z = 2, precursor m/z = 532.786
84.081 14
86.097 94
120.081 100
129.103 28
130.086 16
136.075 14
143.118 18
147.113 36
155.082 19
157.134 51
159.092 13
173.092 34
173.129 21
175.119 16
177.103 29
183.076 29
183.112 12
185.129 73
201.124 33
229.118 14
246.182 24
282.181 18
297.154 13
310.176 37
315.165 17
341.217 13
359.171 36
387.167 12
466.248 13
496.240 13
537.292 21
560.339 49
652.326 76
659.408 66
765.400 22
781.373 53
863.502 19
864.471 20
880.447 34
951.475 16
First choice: LAVEGVADYK
ID confidence: 0.99
Also possible: -
Monoisotopic mass: 1063.5550 Da
Protein match: V-type proton ATPase subunit (SMACR_08273, A0A8S8ZSC8)
Residues the ladder does not order: G5-V6, A7-D8
Explained peaks:
84.081,imm. K-17
86.097,imm. L/I
129.103,y1-18
130.086,y1-17
136.075,imm. Y
147.113,y1
157.134,a2
185.129,b2
201.124,int. VE-28
229.118,int. VE
310.176,y2
496.240,y4
652.326,y6
781.373,y7
880.447,y8
951.475,y9

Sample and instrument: The sample comes from Sordaria macrospora. The study asks which proteins interact with the putative nucleoporin POM33 in Sordaria macrospora, and whether it anchors the STRIPAK complex. TagRFP-T pulldowns from a POM33-TagRFP-T complemented deletion strain were compared with a free TagRFP-T control strain, with three biological replicates in two independent experiments, followed by label-free quantification. Conditions of this sample: material: mycelium; medium: biomalt maize medium (BMM), liquid; time: 3 days growth; extract: anti-TagRFP-T pulldown, in-gel tryptic digest. Enzyme used for proteolysis: trypsin. Data were collected on Q Exactive HF. Fragment m/z values are singly charged equivalents where a charge could be assigned, and as recorded otherwise.